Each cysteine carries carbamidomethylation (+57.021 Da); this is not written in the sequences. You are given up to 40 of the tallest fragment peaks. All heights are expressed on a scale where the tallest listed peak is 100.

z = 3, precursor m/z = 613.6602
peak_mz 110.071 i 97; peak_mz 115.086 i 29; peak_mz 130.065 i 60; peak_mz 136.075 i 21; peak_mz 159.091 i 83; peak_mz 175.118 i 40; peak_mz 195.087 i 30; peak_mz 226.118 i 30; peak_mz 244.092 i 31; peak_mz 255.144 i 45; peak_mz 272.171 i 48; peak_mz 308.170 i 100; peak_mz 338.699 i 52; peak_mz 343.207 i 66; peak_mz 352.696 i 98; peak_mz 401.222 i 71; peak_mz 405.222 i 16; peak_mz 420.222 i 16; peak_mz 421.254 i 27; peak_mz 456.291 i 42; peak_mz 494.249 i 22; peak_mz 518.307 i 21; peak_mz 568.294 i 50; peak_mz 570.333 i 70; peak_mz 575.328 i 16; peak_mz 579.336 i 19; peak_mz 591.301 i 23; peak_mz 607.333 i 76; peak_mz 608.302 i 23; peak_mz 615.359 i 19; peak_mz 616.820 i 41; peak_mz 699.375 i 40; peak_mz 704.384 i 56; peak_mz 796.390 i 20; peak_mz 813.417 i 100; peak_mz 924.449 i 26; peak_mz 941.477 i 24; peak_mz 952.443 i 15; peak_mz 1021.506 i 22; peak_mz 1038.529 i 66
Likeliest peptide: IGHIWPPPQNENIAPR - almost certain, 99%
Mass error: +0.0 ppm
Intensity explained: 84%
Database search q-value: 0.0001
Precursor neutral mass: 1837.959 Da
Order not fixed by the main ion series: I1-H3
Assignments:
- y1, 175.118
- y2, 272.171
- y3, 343.207
- y4, 456.291
- y5, 570.333
- y6, 699.375
- y7, 813.417
- y8, 941.477
- y9, 1038.529
- y10++, 568.294
- y11++, 616.820
- b3, 308.170
- b4, 421.254
- b5, 607.333
- b6, 704.384
- b6++, 352.696
- b7++, 401.222
- y2-NH3, 255.144
- y7-NH3, 796.390
- y8-NH3, 924.449
- y9-NH3, 1021.506
- y11-NH3++, 608.302
- a5, 579.336
- internal GH, 195.087
- internal PQ, 226.118
- internal NE, 244.092
- internal PPPQ, 420.222
- internal GHIW, 494.249
- immonium H, 110.071
- immonium W, 159.091

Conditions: The sample material stems from Brugia malayi. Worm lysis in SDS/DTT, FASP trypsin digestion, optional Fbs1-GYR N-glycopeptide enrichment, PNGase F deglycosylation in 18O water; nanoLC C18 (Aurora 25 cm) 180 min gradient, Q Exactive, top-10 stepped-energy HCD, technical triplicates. Peptides were produced with trypsin as the protease. Source instrument: Q Exactive.